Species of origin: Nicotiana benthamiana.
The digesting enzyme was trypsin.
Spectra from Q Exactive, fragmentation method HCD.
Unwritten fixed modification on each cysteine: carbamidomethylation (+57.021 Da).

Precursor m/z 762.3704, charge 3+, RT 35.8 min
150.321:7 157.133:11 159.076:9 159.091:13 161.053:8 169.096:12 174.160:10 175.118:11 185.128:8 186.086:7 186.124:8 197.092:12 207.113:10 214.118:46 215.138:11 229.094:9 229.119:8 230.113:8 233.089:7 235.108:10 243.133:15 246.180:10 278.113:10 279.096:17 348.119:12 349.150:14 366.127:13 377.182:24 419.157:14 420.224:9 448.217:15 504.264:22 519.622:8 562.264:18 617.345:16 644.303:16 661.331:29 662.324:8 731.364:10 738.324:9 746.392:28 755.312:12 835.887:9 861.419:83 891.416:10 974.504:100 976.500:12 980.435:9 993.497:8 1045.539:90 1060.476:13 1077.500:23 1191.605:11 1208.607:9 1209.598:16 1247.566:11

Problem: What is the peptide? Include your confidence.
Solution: VNYANVSTNNYALDEIEEVK 0.99

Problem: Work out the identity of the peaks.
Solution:
  157.133 AL-CO internal
  185.128 AL internal
  186.086 AN internal
  186.124 a2
  197.092 b2-NH3
  207.113 YA-CO internal
  214.118 b2
  215.138 EI-CO internal
  229.094 NN internal
  229.119 LD internal
  235.108 YA internal
  243.133 EI internal
  246.180 y2
  278.113 NY internal
  349.150 NYA internal
  377.182 b3
  420.224 a4
  448.217 b4
  504.264 y4
  562.264 b5
  617.345 y5
  644.303 b6-NH3
  661.331 b6
  746.392 y6
  861.419 y7
  974.504 y8
  1045.539 y9
  1060.476 b10-NH3
  1077.500 b10
  1208.607 y10

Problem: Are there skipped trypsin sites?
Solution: No, none.